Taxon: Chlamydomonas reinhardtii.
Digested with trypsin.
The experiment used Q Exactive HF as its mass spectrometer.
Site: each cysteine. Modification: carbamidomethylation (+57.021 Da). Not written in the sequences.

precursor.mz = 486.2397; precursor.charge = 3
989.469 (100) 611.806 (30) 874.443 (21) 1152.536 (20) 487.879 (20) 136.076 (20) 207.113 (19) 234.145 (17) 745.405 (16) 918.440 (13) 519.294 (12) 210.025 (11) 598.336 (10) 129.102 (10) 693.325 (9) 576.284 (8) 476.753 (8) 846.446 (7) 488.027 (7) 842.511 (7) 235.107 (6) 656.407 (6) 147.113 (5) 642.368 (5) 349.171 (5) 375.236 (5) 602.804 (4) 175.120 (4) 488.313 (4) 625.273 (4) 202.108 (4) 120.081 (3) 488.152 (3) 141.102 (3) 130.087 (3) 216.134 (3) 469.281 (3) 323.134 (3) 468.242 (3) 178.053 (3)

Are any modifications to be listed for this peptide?
No, nothing to report.

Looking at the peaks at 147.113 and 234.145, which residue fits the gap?
Observed 87.032, residue mass 87.032, matched to serine (S).

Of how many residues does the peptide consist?
Length: 12 residues.

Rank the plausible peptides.
- AYALRQEFEDSK (0.99)

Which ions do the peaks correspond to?
- imm(F), 120.081
- y1-H2O, 129.102
- y1-NH3, 130.087
- imm(Y), 136.076
- y1, 147.113
- a2, 207.113
- y2-H2O, 216.134
- y2, 234.145
- b2, 235.107
- y3, 349.171
- y9++, 576.284
- y10-H2O++, 602.804
- y10++, 611.806
- y5, 625.273
- y11++, 693.325

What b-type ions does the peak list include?
b2.

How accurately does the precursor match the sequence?
Since the calculated m/z is 486.2404, the error works out to -1.5 ppm.

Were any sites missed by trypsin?
The count is 1, after R5.

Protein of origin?
NADH dehydrogenase [ubiquinone] 1 beta subcomplex subunit 9 (CHLRE_11g467668v5, Q6UKY8), residues 40 to 51.